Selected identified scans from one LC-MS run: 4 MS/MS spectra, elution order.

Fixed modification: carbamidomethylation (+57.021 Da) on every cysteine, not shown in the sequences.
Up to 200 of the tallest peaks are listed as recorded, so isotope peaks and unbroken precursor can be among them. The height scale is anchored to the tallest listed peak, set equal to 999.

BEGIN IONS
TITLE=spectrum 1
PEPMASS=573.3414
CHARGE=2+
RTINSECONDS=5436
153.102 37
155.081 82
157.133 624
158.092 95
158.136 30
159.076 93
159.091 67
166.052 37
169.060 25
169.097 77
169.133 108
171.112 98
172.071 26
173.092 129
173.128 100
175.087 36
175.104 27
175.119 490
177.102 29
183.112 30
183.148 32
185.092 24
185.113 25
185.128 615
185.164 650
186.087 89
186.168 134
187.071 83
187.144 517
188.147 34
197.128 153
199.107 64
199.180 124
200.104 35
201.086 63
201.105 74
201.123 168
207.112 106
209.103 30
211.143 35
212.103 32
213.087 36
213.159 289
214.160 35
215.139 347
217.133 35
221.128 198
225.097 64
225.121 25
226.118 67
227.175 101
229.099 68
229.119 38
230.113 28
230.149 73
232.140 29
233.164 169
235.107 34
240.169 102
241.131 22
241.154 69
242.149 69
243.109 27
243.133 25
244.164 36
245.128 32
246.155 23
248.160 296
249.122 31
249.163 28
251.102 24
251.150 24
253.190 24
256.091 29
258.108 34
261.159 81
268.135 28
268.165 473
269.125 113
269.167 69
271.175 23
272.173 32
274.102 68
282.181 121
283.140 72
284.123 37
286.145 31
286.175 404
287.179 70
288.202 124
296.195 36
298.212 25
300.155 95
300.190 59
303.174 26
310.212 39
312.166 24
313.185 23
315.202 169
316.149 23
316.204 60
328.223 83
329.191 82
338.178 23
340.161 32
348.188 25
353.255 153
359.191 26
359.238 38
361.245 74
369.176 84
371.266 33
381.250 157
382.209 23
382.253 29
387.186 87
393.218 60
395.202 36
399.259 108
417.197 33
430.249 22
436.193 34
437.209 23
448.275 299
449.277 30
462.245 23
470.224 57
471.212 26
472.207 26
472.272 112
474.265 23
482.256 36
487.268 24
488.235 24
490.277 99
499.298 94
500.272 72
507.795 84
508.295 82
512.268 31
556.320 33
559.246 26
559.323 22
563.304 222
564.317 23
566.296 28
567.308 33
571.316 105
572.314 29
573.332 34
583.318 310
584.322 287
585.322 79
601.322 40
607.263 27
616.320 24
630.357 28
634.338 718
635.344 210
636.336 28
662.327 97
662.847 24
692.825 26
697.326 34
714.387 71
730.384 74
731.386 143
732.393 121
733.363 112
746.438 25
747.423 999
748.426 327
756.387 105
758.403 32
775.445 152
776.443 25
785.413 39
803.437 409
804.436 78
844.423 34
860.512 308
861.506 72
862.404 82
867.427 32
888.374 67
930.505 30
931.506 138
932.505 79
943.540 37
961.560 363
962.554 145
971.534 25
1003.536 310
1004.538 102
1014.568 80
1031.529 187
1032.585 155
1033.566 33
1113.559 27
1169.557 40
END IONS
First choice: LATLLADSLTK (confidence 0.99)
Mods: none | Formula: C51H92N12O17 | Calculated mass: 1144.6703 Da | Error: -1.8 ppm | From protein: Transcriptional regulator, LysR family (SPO0980, Q5LUS3) | Taxon: Ruegeria pomeroyi
Ion assignments:
a(2) 157.133
a(2)+i 158.136
b(2) 185.128
y(2)-H2O 230.149
y(2) 248.160
y(2)+i 249.163
int. ADS-H2O 256.091
b(3)-H2O 268.165
b(3)-H2O+i 269.167
int. ADS 274.102
b(3) 286.175
b(3)+i 287.179
int. LLA 298.212
int. LAD 300.155
int. TLL-H2O 310.212
int. DSL 316.149
int. TLL 328.223
y(3) 361.245
a(4) 371.266
b(4)-H2O 381.250
b(4)-H2O+i 382.253
int. LADS 387.186
b(4) 399.259
int. DSLT 417.197
y(4) 448.275
y(4)+i 449.277
y(9)-H2O²⁺ 472.272
y(10)-H2O²⁺ 507.795
y(10)-H2O²⁺+i 508.295
y(5) 563.304
y(6) 634.338
y(6)+i 635.344
y(7) 747.423
y(7)+i 748.426
y(8) 860.512
y(9)-H2O 943.540
y(9) 961.560
y(10) 1032.585

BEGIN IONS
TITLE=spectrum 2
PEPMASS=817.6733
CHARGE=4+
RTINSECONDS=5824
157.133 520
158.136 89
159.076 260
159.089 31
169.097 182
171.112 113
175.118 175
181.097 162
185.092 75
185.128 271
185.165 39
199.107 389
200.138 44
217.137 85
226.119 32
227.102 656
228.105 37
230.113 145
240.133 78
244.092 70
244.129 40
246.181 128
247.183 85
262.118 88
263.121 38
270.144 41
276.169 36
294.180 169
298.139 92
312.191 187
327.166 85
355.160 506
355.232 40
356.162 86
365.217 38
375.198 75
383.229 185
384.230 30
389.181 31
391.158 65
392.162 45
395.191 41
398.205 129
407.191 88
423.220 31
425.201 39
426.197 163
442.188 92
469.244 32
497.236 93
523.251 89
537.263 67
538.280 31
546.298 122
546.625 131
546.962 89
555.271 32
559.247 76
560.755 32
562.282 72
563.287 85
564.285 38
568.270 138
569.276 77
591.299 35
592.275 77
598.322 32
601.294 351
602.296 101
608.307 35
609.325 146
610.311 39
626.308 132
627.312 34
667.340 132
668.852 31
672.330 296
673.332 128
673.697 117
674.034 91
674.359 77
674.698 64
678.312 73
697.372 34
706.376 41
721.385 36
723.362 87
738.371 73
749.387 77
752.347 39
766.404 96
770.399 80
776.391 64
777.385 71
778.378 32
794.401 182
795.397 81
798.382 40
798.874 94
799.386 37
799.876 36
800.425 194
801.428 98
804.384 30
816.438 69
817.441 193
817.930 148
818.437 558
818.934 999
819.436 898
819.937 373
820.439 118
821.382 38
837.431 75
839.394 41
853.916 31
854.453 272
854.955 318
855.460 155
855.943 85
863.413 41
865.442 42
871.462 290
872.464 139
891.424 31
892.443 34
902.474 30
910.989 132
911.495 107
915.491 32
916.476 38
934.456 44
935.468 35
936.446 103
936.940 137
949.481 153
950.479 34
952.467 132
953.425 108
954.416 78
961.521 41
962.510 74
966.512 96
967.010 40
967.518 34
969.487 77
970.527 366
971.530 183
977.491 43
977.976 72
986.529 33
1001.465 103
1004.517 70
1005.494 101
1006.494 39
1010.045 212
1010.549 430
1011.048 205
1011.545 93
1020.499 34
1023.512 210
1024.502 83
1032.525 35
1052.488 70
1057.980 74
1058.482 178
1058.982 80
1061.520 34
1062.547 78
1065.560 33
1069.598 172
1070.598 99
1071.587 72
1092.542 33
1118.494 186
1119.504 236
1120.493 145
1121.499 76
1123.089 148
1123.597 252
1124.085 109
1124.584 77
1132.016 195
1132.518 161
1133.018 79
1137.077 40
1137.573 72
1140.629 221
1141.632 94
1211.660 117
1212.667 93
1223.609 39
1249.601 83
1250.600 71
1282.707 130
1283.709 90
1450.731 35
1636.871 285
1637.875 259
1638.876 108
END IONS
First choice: SAAPAPEQSLAPEPTLAPEQAAAVVAKAPEAER (confidence 0.99)
Mods: none | Formula: C142H231N39O49 | Calculated mass: 3266.6783 Da | Error: -4.3 ppm | From protein: Uncharacterized protein (SPO1352a, V5V0J8) | Taxon: Ruegeria pomeroyi
Ion assignments:
b(2) 159.076
y(1) 175.118
b(3) 230.113
int. AAP 240.133
int. PTL-H2O 294.180
int. APE 298.139
int. PTL 312.191
b(4) 327.166
int. PEQ 355.160
int. PEQ+i 356.162
y(3) 375.198
int. PTLA 383.229
int. PTLA+i 384.230
int. PAPE 395.191
b(5) 398.205
int. PEPT 425.201
int. APEQ 426.197
int. PEQAA 497.236
int. PAPEQ 523.251
y(16)³⁺ 546.298
int. PEQAAA 568.270
int. PEQAAA+i 569.276
y(5) 601.294
y(5)+i 602.296
int. PEPTLA 609.325
int. PEQSLA 626.308
int. PEQSLA+i 627.312
y(6) 672.330
y(6)+i 673.332
y(20)³⁺ 673.697
y(20)³⁺+i 674.034
y(14)-NH3²⁺ 697.372
b(8) 752.347
y(15)²⁺ 770.399
y(7) 800.425
y(7)+i 801.428
b(9)-H2O 821.382
b(9) 839.394
y(17)²⁺ 854.453
y(17)²⁺+i 854.955
y(17)²⁺+2i 855.460
y(8) 871.462
y(8)+i 872.464
y(18)-NH3²⁺ 902.474
y(18)²⁺ 910.989
y(18)²⁺+i 911.495
b(10)-H2O 934.456
b(10)-H2O+i 935.468
b(10) 952.467
y(19)²⁺ 961.521
y(9) 970.527
y(9)+i 971.530
b(11)-H2O 1005.494
b(11)-H2O+i 1006.494
y(20)²⁺ 1010.045
y(20)²⁺+i 1010.549
y(20)²⁺+2i 1011.048
y(20)²⁺+3i 1011.545
b(11) 1023.512
y(21)-H2O²⁺ 1065.560
y(10) 1069.598
y(10)+i 1070.598
y(22)²⁺ 1123.089
y(11)-NH3 1123.597
y(11) 1140.629
y(11)+i 1141.632
y(12) 1211.660
y(12)+i 1212.667
b(13) 1249.601
b(13)+i 1250.600
y(13) 1282.707
y(13)+i 1283.709
y(16) 1636.871
y(16)+i 1637.875
y(16)+2i 1638.876

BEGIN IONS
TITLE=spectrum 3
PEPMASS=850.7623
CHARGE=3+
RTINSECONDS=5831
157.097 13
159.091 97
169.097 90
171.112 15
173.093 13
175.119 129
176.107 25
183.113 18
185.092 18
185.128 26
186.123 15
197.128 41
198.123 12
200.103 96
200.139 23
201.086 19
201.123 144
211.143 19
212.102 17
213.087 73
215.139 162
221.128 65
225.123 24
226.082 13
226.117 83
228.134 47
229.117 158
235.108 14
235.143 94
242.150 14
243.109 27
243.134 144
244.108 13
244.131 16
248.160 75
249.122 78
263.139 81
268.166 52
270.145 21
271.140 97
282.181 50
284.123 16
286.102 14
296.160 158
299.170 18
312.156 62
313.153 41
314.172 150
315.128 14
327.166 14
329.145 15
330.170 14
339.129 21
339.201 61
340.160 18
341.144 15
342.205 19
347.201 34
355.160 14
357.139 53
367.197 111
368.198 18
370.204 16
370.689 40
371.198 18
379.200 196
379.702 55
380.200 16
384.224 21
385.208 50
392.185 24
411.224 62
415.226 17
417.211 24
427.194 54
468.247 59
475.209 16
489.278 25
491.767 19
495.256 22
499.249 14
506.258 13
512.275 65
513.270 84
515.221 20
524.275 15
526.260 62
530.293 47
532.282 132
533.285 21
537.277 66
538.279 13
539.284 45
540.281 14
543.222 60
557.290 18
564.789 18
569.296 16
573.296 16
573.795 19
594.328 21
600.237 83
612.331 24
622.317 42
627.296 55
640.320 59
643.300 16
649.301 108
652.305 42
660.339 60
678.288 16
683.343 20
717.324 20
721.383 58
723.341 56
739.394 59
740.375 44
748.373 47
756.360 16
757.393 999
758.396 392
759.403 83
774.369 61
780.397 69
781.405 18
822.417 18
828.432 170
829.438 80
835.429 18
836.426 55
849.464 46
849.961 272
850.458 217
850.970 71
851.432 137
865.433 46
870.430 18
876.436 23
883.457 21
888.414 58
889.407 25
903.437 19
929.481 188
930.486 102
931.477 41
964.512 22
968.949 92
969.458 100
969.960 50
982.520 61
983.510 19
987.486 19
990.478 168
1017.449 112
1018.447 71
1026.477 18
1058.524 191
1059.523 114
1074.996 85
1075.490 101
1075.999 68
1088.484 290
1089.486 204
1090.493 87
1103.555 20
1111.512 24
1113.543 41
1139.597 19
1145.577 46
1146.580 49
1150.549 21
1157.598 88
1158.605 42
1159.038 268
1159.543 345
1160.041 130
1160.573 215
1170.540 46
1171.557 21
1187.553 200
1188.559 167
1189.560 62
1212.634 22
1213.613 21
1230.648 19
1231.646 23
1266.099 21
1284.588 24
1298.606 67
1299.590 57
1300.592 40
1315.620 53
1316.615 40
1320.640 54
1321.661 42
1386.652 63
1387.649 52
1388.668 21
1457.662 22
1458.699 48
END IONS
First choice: FTPALGEATVSGVYVETAPQGGAATR (confidence 0.99)
Mods: none | Formula: C112H176N30O38 | Calculated mass: 2549.2762 Da | Error: -4.4 ppm | From protein: Ser/Thr protein phosphatase family protein (SPO2953, Q5LP95) | Taxon: Ruegeria pomeroyi
Ion assignments:
y(1) 175.119
int. GAA 200.103
a(2) 221.128
int. VSG-H2O 226.117
int. ALG 242.150
int. QGG 243.109
int. VSG 244.131
b(2) 249.122
int. TPA 270.145
int. PAL 282.181
y(3)-NH3 330.170
int. PALG 339.201
int. PQGG 340.160
y(3) 347.201
y(8)-NH3²⁺ 370.689
y(8)²⁺ 379.200
y(8)²⁺+i 379.702
b(4) 417.211
int. PALGE 468.247
b(5)-H2O 512.275
b(5) 530.293
y(6) 532.282
y(6)+i 533.285
int. PALGEA 539.284
b(6)-H2O 569.296
y(13)-NH3²⁺ 652.305
y(7) 660.339
y(8)-H2O 739.394
y(8)-NH3 740.375
y(8) 757.393
y(8)+i 758.396
y(8)+2i 759.403
y(9) 828.432
y(9)+i 829.438
b(9)-H2O 870.430
y(10) 929.481
y(10)+i 930.486
y(11) 1058.524
y(11)+i 1059.523
b(12)-H2O 1113.543
y(12)-H2O 1139.597
y(12) 1157.598
y(12)+i 1158.605
b(13)-H2O 1212.634
b(13) 1230.648
b(13)+i 1231.646
y(13) 1320.640
Likely co-fragmented peptide: ELAAQVAENFDTYTK/2 at m/z 850.41, with b(2) 243.134, y(2) 248.160, b(3) 314.172, b(4) 385.208, y(3) 411.224, b(6) 612.331, y(5) 627.296, y(6) 774.369, y(8) 1017.449, y(9) 1088.484, y(10) 1187.553, y(11) 1315.620, y(12) 1386.652

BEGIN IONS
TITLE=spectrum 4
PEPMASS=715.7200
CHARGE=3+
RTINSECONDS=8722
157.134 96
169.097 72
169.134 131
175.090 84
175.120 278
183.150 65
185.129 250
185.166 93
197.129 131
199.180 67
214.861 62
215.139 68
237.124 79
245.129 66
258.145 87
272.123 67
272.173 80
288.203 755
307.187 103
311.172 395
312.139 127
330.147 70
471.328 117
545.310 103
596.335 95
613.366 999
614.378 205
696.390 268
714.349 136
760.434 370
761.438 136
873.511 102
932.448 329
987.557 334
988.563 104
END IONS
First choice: VGDPMTITFPVNLFPLDLR (confidence 0.90)
Mods: none | Formula: C100H157N23O27S | Calculated mass: 2144.1340 Da | Error: +1.9 ppm | From protein: Oxidoreductase NAD-binding domain/2Fe-2S iron-sulfur cluster binding domain protein (SPO1581, Q5LT33) | Taxon: Ruegeria pomeroyi
Ion assignments:
int. PV-CO 169.134
y(1) 175.120
int. PV 197.129
int. TI 215.139
int. FP 245.129
b(3) 272.123
y(2) 288.203
y(5)²⁺ 307.187
int. PVN 311.172
int. PMT-H2O 312.139
int. PMT 330.147
y(5)-NH3 596.335
y(5) 613.366
y(6) 760.434
y(6)+i 761.438
y(7) 873.511
y(8) 987.557
y(8)+i 988.563

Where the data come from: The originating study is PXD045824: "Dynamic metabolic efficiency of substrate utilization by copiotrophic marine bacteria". The study's record names Alteromonas macleodii and Ruegeria pomeroyi DSS-3. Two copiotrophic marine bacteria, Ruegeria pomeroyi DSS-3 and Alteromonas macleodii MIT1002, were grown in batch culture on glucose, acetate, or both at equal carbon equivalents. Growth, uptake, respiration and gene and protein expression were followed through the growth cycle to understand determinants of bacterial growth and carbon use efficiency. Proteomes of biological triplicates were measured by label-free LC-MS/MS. The sample: strain: DSS-3; material: cells; medium: acetate. Proteins were cut into peptides with trypsin. Instrument: Orbitrap Fusion.